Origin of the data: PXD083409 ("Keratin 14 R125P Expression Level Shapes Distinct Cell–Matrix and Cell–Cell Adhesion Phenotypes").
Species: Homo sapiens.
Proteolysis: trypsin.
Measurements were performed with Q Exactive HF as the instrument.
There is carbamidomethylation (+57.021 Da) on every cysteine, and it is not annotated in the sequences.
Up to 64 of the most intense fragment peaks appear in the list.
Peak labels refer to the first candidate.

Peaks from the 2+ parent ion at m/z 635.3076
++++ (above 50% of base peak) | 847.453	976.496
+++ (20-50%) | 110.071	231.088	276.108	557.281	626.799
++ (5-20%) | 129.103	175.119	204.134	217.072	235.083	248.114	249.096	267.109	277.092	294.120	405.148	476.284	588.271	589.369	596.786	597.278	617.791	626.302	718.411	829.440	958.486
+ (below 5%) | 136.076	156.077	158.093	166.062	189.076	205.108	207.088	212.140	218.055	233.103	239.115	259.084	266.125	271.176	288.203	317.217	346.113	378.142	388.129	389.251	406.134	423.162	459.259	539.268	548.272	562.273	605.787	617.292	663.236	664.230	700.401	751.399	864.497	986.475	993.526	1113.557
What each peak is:
- 175.119: y1 +R
- 288.203: y2 +L
- 389.251: y3 +T
- 476.284: y4 +S
- 589.369: y5 +I
- 718.411: y6 +E
- 847.453: y7 +E
- 976.496: y8 +E
- 1113.557: y9 +H
- 557.281: y9^2
- 294.120: b2 +[Acetyl]-NH
- 423.162: b3 +E
- 158.093: y1-17
- 271.176: y2-17
- 459.259: y4-17
- 700.401: y6-18
- 829.440: y7-18
- 958.486: y8-18
- 548.272: y9-18^2
- 276.108: b2-18
- 277.092: b2-17
- 405.148: b3-18
- 406.134: b3-17
- 663.236: b5-18
- 266.125: a2
- 626.302: parent-18^2
- 626.799: parent-17^2
- 239.115: HE-28 internal
- 249.096: HE-18 internal
- 267.109: HE internal
- 110.071: imm. H
Candidate: [Acetyl]-NHEEEISTLR
Match confidence: good, 90%
Mods: acetylation on the N-terminus | Chemical formula: C52H84N16O21 | Monoisotopic mass: 1268.5997 Da | Mass error: +0.8 ppm | Bonds covered: 9 of 9 | Protein match: Keratin, type I cytoskeletal 19 (KRT19, P08727) | Residues: 217-226 | Species: Homo sapiens | Residues the ladder does not order: none